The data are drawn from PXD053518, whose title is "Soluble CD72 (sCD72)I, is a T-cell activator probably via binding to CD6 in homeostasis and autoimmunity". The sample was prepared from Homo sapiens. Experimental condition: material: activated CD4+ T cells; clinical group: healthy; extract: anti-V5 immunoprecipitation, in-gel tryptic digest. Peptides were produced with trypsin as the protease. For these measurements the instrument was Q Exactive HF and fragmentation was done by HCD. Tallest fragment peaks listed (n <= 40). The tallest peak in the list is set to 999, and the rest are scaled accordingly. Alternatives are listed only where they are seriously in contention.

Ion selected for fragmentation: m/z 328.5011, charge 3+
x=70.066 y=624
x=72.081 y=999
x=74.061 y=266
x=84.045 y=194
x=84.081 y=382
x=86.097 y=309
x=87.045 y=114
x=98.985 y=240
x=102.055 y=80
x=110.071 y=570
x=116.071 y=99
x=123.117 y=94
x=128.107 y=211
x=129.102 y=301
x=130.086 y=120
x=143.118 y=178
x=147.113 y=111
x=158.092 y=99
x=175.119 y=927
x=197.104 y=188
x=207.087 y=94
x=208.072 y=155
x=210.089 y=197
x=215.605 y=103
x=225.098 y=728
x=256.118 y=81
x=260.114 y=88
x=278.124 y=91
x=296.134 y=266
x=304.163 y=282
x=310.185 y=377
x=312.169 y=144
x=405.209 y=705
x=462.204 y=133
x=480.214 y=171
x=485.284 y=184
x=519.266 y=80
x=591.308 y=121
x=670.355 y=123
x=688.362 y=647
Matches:
1) ASHPSVTER [0.99]
Precursor error: -1.8 ppm; Share of listed intensity explained: 66%; Bonds covered: 5 of 8; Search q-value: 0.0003; Protein: Mannosyl-oligosaccharide glucosidase (MOGS, Q13724); Protein positions: 588-596; Order not fixed by the main ion series: A1-H3, S5-V6
What each peak is: 175.119 -> y1 +R | 304.163 -> y2 +E | 405.209 -> y3 +T | 591.308 -> y5 +SV | 688.362 -> y6 +P | 296.134 -> b3 +ASH | 158.092 -> y1-NH3 | 670.355 -> y6-H2O | 278.124 -> b3-H2O | 462.204 -> b5-H2O | 197.104 -> internal SH-CO | 207.087 -> internal SH-H2O | 225.098 -> internal SH | 70.066 -> immonium P | 72.081 -> immonium V | 74.061 -> immonium T | 84.045 -> immonium E-H2O | 102.055 -> immonium E | 110.071 -> immonium H